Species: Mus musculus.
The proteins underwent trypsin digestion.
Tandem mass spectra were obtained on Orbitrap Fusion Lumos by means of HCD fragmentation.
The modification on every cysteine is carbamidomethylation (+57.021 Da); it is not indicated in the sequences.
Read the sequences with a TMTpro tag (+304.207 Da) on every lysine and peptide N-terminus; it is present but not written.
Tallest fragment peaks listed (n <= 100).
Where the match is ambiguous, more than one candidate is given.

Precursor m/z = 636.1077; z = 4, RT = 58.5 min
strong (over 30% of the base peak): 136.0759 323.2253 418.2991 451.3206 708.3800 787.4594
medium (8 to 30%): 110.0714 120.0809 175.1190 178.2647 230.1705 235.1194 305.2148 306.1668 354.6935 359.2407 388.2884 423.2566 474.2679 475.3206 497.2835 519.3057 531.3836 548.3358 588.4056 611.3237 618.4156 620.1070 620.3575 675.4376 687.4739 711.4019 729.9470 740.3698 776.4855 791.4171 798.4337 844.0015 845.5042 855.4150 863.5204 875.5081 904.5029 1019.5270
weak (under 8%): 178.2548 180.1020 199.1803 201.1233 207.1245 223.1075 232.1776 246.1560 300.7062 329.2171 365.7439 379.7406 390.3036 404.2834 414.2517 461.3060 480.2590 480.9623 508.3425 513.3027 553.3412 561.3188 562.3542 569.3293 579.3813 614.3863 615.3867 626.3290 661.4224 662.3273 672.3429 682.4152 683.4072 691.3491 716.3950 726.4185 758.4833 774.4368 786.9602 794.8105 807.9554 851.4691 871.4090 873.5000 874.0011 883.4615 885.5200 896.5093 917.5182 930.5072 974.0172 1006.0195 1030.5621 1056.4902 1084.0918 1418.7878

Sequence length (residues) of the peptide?
Number of residues: 17.

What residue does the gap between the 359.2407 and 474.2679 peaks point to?
The gap amounts to 115.0272; the matching residue is aspartate (D) at residue mass 115.0269.

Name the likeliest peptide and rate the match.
{"LLSGTSYKDLM[Oxidation]PHDLAR": "99%"}

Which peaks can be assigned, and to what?
immonium H (110.07), immonium Y (136.08), y1+ (175.12), internal LS (201.12), internal PH-CO (207.12), internal PH (235.12), y2+ (246.16), tag ion (305.21), y5++ (306.17), y6++ (354.69), y3+ (359.24), a1+ (390.30), b1+ (418.30), y4+ (474.27), b2+ (531.38), internal KD (548.34), y5+ (611.32), b3+ (618.42), precursor-CH4SO++++ (620.11), precursor-CH4SO++++ iso1 (620.36), internal KDL (661.42), b4+ (675.44), internal SYK (683.41), y6-NH3+ (691.35), y6+ (708.38), internal YKD (711.40), b8++ (729.95), b5+ (776.49), b9++ (787.46), y7-CH4SO+ (791.42), internal SYKD (798.43), b10++ (844.00), b6-H2O+ (845.50), y12-CH4SO++ (851.47), y7+ (855.42), b6+ (863.52), y12++ (883.46), y8-CH4SO+ (904.50), b11++ (917.52), y15-CH4SO++ (974.02), y15++ (1006.02), y9-CH4SO+ (1019.53)

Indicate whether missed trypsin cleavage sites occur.
n = 1; after K8.

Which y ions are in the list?
y1, y2, y3, y4, y5, y6, y7, y12 and y15.